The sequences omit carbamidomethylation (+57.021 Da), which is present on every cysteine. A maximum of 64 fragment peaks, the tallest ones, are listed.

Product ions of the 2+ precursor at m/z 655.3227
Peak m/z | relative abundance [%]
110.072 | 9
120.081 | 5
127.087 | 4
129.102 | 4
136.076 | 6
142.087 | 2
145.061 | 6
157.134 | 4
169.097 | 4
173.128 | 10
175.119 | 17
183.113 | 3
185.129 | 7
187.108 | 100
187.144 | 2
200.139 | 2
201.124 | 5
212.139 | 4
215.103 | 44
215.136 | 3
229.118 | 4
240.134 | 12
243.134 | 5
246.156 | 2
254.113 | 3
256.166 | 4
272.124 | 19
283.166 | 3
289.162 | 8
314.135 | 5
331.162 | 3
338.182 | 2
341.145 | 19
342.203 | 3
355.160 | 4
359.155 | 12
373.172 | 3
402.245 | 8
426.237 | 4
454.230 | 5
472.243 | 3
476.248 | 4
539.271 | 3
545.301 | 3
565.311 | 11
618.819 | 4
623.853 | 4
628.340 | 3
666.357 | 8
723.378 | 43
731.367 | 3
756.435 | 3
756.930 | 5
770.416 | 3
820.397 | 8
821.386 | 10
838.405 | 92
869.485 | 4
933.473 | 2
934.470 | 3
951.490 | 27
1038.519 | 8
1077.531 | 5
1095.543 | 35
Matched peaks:
* 187.108 = a2
* 838.405 = y7
* 215.103 = b2
* 723.378 = y6
* 1095.543 = y10
* 951.490 = y8
* 272.124 = b3
* 341.145 = b4-18
* 175.119 = y1
* 359.155 = b4
* 565.311 = y4
* 173.128 = internal-SL-28
* 821.386 = y7-17
* 289.162 = y2
* 820.397 = y7-18
* 1038.519 = y9
* 666.357 = y5
* 402.245 = y3
* 136.076 = immonium Y
* 145.061 = internal-GS
* 454.230 = b5-18
* 1077.531 = y10-18
* 201.124 = internal-SL
* 476.248 = y8^2+
* 229.118 = internal-LN[+0.9840]
* 539.271 = y10-18^2+
* 373.172 = internal-GSLN[+0.9840]
* 254.113 = b3-18
* 331.162 = a4
* 472.243 = b5
* 934.470 = y8-17
* 183.113 = internal-SL-18
* 933.473 = y8-18
Interpretation: DVGSLN[+0.9840]GTYLNR, probability 99%
PTMs: deamidation on N6
Precursor error: -0.1 ppm
Explained intensity: 81%
Protein: FHA domain-containing protein (FRAAL2271, Q0RNG8)

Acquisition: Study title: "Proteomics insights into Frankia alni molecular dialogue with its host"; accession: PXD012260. The sample analysed here came from Frankia alni ACN14a. Sample conditions: strain: ACN14a. Digestion protease: trypsin. The instrument was Q Exactive.